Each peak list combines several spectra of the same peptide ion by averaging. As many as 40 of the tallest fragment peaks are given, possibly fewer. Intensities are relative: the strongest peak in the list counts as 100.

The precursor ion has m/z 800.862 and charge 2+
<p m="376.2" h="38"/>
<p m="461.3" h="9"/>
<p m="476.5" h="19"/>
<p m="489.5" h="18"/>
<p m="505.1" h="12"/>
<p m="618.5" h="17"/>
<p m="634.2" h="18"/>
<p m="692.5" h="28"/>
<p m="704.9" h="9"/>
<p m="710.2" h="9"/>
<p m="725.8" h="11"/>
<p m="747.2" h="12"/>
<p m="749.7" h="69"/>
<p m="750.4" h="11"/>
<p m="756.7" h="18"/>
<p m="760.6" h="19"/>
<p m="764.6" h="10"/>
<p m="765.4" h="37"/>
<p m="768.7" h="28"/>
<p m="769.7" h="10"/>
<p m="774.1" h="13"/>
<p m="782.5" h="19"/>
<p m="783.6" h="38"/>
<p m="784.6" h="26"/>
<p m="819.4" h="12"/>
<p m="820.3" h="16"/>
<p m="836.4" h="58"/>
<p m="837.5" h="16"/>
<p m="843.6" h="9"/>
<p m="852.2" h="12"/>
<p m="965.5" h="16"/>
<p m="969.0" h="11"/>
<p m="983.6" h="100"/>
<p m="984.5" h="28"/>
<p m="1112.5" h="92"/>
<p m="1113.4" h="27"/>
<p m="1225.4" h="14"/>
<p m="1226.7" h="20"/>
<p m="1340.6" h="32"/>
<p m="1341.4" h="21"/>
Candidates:
1) IM[Oxidation]DIEFSGSETNNK (99%)
Chemical formula: C66H105N17O27S
Cleavages seen: 9 of 13
Species: Schizosaccharomyces pombe
Order taken from the database: I1-M2, S9-E10, N12-K14
Marked peaks: 476.5 -> y4; 692.5 -> y6 +SE; 749.7 -> y7 +G; 836.4 -> y8 +S; 983.6 -> y9 +F; 1112.5 -> y10 +E; 1340.6 -> y12 +DI; 376.2 -> b3 +IM[Oxidation]D; 489.5 -> b4 +I; 618.5 -> b5 +E; 765.4 -> b6 +F; 1226.7 -> b11; 819.4 -> y8-17; 965.5 -> y9-18; 461.3 -> a4; 837.5 -> y8 iso1; 984.5 -> y9 iso1; 1113.4 -> y10 iso1; 1341.4 -> y12 iso1

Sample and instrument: Origin (species): Schizosaccharomyces pombe. Fragmentation used: CID. Fragment m/z values are accurate only to about 0.5.